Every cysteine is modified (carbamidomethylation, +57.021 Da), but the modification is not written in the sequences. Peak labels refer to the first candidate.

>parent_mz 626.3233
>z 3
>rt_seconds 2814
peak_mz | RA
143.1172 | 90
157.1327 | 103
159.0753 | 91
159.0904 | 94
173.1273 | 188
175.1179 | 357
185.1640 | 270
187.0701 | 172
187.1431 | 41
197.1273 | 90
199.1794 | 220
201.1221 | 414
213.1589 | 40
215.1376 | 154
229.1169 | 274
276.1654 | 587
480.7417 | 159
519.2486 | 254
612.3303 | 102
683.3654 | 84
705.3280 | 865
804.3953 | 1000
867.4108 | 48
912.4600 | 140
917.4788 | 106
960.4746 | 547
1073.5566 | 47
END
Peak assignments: 159.0753 (int. TG); 159.0904 (immonium W); 175.1179 (y1); 185.1640 (int. IV-CO); 187.0701 (int. GE); 197.1273 (int. PV); 213.1589 (int. IV); 276.1654 (y2); 480.7417 (b9++); 519.2486 (y4); 612.3303 (b6); 705.3280 (y5); 804.3953 (y6); 917.4788 (y7); 960.4746 (b9); 1073.5566 (b10)
Top candidate: KTGEPVYNAIVWQDTR, probability 0.90
Modified residues: none; Calculated mass: 1875.9479 Da; Matched intensity: 73%; Bond coverage: 7 of 15

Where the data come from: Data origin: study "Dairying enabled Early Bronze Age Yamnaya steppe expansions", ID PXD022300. Sample details: organism: Homo sapiens; material: dental calculus (ancient). Cleavage enzyme: trypsin. Run on Q Exactive HF.